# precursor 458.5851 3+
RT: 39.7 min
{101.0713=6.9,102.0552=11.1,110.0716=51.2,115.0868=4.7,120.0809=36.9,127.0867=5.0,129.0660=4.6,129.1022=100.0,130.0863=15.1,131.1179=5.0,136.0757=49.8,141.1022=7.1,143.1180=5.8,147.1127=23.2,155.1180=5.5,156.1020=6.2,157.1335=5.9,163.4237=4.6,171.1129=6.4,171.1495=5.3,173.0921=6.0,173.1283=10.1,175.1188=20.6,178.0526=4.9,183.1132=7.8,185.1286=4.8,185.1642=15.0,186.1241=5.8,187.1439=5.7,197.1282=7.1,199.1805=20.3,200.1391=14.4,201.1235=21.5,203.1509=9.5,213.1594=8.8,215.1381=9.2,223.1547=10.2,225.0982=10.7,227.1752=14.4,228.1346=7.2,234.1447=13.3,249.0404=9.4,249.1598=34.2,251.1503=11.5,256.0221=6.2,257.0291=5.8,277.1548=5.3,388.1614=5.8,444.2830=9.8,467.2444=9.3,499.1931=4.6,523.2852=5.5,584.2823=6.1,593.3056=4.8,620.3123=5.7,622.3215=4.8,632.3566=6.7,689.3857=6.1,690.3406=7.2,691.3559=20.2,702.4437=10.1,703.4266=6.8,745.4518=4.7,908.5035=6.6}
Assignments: y(1) +K (147.11); y(2) +S (234.14); y(4) +PL (444.28); y(6) +TS (632.36); y(7) +I (745.45); y(8) +Y (908.50); y(9)++ +H (523.29); y(1)-H2O (129.10); y(1)-NH3 (130.09); y(11)-NH3++ (622.32); int SHY (388.16); imm(Q) (101.07); imm(H) (110.07); imm(Y) (136.08)
Top candidate: IQSHYITSPLSK (0.98)
Modified residues: none
Chemical formula: C62H100N16O19
Share of listed intensity explained: 39%
Bonds covered: 7 of 11
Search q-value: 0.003
Precursor neutral mass: 1372.733 Da
Stretches of unproven order: I1-S3, T7-S8, P9-L10

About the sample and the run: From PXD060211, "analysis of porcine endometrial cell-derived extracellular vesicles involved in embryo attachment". Organism of origin: Sus scrofa domesticus. The peptides come from proteins digested with trypsin. Tandem mass spectra were obtained on Q Exactive.